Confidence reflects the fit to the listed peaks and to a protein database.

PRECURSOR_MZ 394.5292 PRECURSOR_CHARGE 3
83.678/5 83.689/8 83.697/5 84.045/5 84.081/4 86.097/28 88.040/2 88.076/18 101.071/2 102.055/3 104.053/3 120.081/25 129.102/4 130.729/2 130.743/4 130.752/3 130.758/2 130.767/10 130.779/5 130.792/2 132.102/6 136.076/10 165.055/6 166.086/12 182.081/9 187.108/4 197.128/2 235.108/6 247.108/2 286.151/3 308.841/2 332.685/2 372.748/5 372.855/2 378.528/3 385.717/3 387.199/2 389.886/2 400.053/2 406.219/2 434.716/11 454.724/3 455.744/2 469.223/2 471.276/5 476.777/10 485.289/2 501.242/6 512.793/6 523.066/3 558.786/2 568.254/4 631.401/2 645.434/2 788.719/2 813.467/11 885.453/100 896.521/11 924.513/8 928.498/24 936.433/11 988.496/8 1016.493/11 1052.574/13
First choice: RETNIRDMF (0.99)
Modified residues: none | Chemical formula: C49H80N16O16S | Theoretical neutral mass: 1180.5659 Da | Backbone bonds with an ion: 7 of 8 | Measured neutral mass: 1180.566 Da
Identified fragments:
885.453	b(7)
86.097	L/I immonium
120.081	F immonium
166.086	y(1)
434.716	b(7)-NH3^2+
1016.493	b(8)
988.496	a(8)
501.242	b(4)
84.045	E-H2O immonium
568.254	y(4)
286.151	b(2)
104.053	M immonium
385.717	b(6)^2+
102.055	E immonium
88.040	D immonium
387.199	b(3)

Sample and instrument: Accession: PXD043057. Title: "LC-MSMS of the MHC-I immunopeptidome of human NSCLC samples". In terms of species, the sample is from Homo sapiens. These are peptides measured without any protease digest. Acquired on orbitrap.